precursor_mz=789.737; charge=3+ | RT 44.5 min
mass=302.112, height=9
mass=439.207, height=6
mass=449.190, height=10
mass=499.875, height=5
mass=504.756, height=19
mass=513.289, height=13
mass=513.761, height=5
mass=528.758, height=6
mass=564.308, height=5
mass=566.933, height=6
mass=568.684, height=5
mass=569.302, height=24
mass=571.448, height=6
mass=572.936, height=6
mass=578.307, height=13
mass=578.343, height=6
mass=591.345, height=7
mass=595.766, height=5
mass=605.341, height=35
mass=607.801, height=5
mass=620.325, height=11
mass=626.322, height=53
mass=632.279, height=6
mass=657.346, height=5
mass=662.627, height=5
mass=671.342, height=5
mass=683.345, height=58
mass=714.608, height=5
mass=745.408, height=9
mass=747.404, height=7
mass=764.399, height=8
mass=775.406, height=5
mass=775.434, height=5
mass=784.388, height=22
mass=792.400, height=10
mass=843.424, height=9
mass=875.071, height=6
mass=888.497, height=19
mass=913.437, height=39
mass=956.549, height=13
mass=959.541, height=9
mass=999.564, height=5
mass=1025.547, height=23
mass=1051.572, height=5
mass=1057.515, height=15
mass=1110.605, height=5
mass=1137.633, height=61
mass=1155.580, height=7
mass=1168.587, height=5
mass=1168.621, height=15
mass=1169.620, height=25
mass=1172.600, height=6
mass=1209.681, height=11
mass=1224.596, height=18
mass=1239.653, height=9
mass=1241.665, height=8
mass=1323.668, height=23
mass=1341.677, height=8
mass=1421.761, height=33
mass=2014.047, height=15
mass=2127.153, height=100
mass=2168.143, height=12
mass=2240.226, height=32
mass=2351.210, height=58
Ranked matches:
- DWFKPGLDPVSVLETGGPPEAR - 0.45
- DWFKPGLDPVSVIETGGPPEAR - 0.45
The I/L forms fit the peaks equally well.
Observed mass: 2366.189 Da
Peak identities, taking the likeliest candidate: b2 at 302.112, y10-H2O^2 at 504.756, y10^2 at 513.761, b9^2 at 528.758, y5 at 569.302, y6 at 626.322, b12^2 at 671.342, y7 at 683.345, y8 at 784.388, b14^2 at 792.400, y9 at 913.437, b10 at 1155.580, b11-H2O at 1224.596, b12-H2O at 1323.668, b12 at 1341.677

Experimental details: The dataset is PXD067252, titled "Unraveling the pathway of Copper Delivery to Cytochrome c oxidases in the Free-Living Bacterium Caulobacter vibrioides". The sample is from Caulobacter vibrioides NA1000. Recorded for this sample: strain: NA1000; material: whole cells. Protein digestion was performed with trypsin. The data come from timsTOF Pro.